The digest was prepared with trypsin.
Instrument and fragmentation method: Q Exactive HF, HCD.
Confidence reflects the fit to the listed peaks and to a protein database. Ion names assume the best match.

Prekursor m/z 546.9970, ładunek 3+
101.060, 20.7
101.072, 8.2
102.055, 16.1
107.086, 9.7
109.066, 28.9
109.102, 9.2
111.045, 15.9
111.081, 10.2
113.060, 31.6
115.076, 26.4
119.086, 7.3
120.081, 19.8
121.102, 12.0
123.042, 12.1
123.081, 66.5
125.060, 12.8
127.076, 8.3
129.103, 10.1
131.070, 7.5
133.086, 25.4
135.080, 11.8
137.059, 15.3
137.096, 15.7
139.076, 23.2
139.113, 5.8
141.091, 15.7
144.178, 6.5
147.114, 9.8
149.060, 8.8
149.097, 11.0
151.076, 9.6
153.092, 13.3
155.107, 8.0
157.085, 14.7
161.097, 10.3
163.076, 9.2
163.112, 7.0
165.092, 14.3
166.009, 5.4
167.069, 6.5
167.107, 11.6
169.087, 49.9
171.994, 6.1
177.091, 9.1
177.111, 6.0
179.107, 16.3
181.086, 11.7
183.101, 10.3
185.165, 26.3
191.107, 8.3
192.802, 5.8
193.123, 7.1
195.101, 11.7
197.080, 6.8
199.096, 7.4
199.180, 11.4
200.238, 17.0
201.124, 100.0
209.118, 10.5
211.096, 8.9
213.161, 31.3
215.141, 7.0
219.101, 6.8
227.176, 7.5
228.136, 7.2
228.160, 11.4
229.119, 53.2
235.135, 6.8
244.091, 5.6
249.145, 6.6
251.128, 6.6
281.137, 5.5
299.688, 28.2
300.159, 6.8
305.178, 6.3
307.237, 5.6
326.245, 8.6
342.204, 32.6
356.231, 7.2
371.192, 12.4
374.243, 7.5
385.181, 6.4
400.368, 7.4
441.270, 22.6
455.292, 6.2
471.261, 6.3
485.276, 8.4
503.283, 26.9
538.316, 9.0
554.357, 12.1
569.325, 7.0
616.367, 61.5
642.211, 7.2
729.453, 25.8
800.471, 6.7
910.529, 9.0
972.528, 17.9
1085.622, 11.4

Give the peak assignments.
147.114 = y1, 374.243 = y3, 503.283 = y4, 616.367 = y5, 729.453 = y6, 972.528 = y8, 1085.622 = y9, 229.119 = b2, 342.204 = b3, 441.270 = b4, 554.357 = b5, 910.529 = b8, 129.103 = y1-H2O, 356.231 = y3-H2O, 179.107 = y3-NH3++, 485.276 = y4-H2O, 201.124 = a2, 326.245 = int. LLV, 371.192 = int. LEQ, 101.072 = imm(Q), 102.055 = imm(E)

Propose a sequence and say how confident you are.
* DLLVLLNEILEQVK 99%

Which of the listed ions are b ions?
b2, b3, b4, b5 and b8.

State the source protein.
Condensin complex subunit 3 (NCAPG, Q9BPX3), residues 866 to 879.

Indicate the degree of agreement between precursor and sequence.
Calculated m/z 546.9941 implies an error of +5.4 ppm.